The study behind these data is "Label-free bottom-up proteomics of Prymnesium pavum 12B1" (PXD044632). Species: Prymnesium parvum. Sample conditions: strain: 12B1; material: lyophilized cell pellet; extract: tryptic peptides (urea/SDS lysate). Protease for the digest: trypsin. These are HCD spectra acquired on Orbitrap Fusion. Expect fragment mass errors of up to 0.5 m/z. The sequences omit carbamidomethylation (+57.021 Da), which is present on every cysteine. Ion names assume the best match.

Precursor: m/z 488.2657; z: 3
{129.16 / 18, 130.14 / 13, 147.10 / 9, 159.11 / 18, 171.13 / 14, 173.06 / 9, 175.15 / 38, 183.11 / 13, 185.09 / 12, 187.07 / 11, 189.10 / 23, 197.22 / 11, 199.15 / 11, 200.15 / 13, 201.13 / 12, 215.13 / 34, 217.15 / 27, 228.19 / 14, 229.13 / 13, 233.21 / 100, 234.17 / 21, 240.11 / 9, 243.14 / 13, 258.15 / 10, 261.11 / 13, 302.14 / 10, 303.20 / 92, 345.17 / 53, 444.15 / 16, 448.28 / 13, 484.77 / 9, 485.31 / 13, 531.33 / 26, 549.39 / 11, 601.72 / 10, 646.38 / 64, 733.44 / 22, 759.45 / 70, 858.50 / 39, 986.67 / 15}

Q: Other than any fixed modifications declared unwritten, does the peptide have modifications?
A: No, none to report.

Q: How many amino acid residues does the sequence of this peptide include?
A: 12 residues long.

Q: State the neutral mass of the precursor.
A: 1461.775 Da, found by subtracting 1.00728 from the m/z and multiplying the difference by 3.

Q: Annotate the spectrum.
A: y(1) = 175.15 | y(2) = 303.20 | y(4) = 531.33 | y(5) = 646.38 | y(6) = 759.45 | y(7) = 858.50 | y(8) = 986.67 | y(10) 2+ = 601.72 | b(2) = 261.11 | y(8)-H2O 2+ = 484.77 | y(9)-H2O 2+ = 549.39 | b(2)-H2O = 243.14 | a(2) = 233.21

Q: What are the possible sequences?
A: FISEQVIDIDKR, probability 99%